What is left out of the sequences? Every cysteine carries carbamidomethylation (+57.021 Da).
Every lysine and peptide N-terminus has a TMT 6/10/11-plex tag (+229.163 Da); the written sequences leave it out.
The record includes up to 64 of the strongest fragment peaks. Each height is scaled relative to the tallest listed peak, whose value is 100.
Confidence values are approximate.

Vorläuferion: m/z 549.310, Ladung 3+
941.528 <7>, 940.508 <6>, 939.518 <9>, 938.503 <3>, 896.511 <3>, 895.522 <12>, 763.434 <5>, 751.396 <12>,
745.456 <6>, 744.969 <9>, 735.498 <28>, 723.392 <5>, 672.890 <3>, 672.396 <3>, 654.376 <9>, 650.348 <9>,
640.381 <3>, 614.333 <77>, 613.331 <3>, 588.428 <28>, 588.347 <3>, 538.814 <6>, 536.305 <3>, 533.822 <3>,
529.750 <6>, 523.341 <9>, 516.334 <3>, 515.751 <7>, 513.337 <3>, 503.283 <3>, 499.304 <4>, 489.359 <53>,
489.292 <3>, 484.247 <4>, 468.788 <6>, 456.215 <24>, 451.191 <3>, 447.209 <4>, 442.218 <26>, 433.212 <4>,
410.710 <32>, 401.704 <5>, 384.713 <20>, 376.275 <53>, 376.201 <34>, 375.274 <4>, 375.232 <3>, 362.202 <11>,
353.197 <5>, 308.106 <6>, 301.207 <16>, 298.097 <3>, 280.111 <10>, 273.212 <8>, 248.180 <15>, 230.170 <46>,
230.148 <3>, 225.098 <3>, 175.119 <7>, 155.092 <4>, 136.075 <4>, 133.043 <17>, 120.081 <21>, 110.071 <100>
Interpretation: APTDHCFVLK
How sure: 99%
PTMs: only the fixed ones; Theoretical neutral mass: 1644.9063 Da; Matched intensity: 67%; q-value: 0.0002
Labelled peaks:
376.275 y1
489.359 y2
588.428 y3
735.498 y4
895.522 y5
301.207 b1
499.304 b3
614.333 b4
751.396 b5
376.201 b5(2+)
456.215 b6(2+)
529.750 b7(2+)
447.209 b6-H2O(2+)
273.212 a1
280.111 int CF-CO
298.097 int HC
308.106 int CF
451.191 int PTDH
110.071 immonium H
120.081 immonium F
133.043 immonium C(cam)
230.170 intact tag

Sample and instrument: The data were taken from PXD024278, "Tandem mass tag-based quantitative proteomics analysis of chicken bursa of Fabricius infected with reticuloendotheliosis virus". Sample organism: Gallus gallus. Proteolysis was carried out with trypsin. Recorded with HCD fragmentation (instrument: Q Exactive Plus).